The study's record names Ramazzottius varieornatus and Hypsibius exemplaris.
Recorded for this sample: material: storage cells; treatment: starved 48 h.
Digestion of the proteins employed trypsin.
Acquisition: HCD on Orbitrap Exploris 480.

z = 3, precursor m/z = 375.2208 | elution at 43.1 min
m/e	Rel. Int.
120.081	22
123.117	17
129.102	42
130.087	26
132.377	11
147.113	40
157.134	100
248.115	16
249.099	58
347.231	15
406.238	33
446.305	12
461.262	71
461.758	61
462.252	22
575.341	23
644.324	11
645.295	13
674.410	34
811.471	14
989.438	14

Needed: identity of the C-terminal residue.
That is lysine (K).

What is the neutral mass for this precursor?
Computed: 1122.641 Da. Method: (m/z − 1.00728) × 3.

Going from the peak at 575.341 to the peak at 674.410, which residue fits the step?
Here the gap is 99.069, a match for valine (V) with its residue mass of 99.068.

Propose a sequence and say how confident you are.
AIQHVEVSLK (confident)

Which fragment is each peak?
129.102: y1-18, 130.087: y1-17, 147.113: y1, 157.134: a2, 347.231: y3, 406.238: y7^2+, 461.262: y8-18^2+, 461.758: y8-17^2+, 575.341: y5, 674.410: y6, 811.471: y7

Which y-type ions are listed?
y1, y3, y5, y6 and y7.

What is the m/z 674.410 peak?
The signal at m/z 674.410 corresponds to y6, namely the last 6 residues (VEVSLK), charge 1+.

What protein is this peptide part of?
RuvB-like helicase (RvY_04965-1, A0A1D1UWY9, Ramazzottius varieornatus), residues 152 to 161; the same sequence is also encoded elsewhere (other genes: 1).

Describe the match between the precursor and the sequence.
The theoretical value, m/z 375.2205, yields a relative error of +0.8 ppm.